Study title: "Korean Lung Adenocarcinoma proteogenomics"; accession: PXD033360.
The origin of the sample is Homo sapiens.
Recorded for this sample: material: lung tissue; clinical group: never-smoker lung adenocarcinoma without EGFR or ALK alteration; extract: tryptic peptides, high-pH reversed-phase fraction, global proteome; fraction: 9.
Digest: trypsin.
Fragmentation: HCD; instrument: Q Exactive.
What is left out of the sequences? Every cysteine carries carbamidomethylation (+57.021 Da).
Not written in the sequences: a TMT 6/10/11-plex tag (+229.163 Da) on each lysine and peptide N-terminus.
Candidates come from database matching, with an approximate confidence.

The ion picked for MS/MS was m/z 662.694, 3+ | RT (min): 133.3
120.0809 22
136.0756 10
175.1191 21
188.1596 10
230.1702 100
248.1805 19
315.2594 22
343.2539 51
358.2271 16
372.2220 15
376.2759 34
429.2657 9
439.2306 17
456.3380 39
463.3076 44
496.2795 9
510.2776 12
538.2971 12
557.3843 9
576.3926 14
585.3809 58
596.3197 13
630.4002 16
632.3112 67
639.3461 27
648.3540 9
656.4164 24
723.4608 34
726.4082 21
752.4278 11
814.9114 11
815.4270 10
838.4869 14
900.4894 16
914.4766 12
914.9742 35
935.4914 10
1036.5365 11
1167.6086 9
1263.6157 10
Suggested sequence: QATGRFEEDFISK
Reliability: almost certain
PTMs: only the fixed ones | Calculated mass: 1985.0624 Da | Explained intensity: 46% | Bond coverage: 9 of 12 | Organism: Homo sapiens | Stretches of unproven order: T3-R5, F6-E7
Explained peaks:
120.0809 22 imm. F
136.0756 10 ?
175.1191 21 ?
188.1596 10 ?
230.1702 100 tag ion
248.1805 19 ?
315.2594 22 ?
343.2539 51 ?
358.2271 16 b1
372.2220 15 b5^2+
376.2759 34 y1
429.2657 9 b2
439.2306 17 ?
456.3380 39 ?
463.3076 44 y2
496.2795 9 ?
510.2776 12 b7^2+
538.2971 12 ?
557.3843 9 ?
576.3926 14 y3
585.3809 58 ?
596.3197 13 ?
630.4002 16 ?
632.3112 67 b9^2+
639.3461 27 ?
648.3540 9 ?
656.4164 24 ?
723.4608 34 y4
726.4082 21 b5-17
752.4278 11 ?
814.9114 11 ?
815.4270 10 ?
838.4869 14 y5
900.4894 16 ?
914.4766 12 ?
914.9742 35 ?
935.4914 10 ?
1036.5365 11 ?
1167.6086 9 ?
1263.6157 10 b9